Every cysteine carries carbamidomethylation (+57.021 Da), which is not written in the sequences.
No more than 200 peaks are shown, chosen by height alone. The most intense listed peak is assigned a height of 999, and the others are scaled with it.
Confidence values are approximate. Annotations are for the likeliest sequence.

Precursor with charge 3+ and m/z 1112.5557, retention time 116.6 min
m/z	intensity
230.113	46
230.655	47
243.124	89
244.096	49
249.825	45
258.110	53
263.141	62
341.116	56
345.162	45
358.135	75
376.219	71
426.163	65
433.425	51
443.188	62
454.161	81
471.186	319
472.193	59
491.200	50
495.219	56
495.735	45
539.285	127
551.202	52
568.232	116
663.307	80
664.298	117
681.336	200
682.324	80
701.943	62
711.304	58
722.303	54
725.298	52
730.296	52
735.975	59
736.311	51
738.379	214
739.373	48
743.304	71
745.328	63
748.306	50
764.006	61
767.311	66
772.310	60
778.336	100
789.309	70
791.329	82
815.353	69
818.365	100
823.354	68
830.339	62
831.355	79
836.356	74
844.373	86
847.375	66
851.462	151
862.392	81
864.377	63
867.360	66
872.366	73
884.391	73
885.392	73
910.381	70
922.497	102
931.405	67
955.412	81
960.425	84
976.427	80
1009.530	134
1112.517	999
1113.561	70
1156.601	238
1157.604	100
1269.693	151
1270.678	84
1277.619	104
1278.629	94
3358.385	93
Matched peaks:
y4	376.219
y5	539.285
y8	738.379
y9	851.462
y10	922.497
y11	1009.530
y12	1156.601
y13	1269.693
b2	244.096
b3	358.135
b6	682.324
b3-NH3	341.116
b4-H2O	454.161
b6-H2O	664.298
b8-H2O	884.391
internal AAS	230.113
b8-H2O+i	885.392
y12+i	1157.604
ID: (carb)-AENNPIYGPFFGVM(ox)GAASAIIFSALGAAYGTAK (0.35)
Precursor neutral mass: 3334.645 Da

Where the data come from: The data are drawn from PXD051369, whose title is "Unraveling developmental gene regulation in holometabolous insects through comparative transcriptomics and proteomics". Taxon: Bombyx mori. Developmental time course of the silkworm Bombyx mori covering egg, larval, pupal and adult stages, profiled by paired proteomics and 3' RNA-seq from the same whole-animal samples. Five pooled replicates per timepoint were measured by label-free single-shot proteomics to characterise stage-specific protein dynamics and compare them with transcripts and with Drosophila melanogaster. Sample conditions: material: whole animal; time: pupa, day 3 post-pupation; stage: pupa. The protease used was trypsin. Fragmentation was carried out by HCD, with Orbitrap Exploris 480 as the instrument.